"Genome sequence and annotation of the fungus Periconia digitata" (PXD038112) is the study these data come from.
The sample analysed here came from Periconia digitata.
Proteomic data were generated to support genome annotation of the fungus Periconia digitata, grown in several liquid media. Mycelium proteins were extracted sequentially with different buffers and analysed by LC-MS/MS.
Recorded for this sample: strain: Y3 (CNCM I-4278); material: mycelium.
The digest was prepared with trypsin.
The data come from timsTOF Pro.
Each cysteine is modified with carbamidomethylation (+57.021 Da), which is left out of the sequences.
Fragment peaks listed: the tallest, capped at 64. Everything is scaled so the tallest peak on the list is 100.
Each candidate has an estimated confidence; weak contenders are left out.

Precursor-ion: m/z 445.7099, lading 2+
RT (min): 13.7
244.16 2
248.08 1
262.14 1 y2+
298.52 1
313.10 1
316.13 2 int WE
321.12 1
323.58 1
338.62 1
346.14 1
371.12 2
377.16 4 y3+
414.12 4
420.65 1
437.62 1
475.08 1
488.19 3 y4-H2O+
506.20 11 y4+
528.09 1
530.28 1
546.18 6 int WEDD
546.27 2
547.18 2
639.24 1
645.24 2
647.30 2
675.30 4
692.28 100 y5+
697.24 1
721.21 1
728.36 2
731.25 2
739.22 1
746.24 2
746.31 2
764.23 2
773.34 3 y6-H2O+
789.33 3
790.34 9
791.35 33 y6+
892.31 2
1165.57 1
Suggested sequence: VVWEDDK, very high, 99%
Chemical formula: C40H59N9O14 | Precursor mass error: -14.5 ppm | Share of listed intensity explained: 73% | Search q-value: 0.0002 | Taxon: Periconia digitata | Order not fixed by the main ion series: D6-K7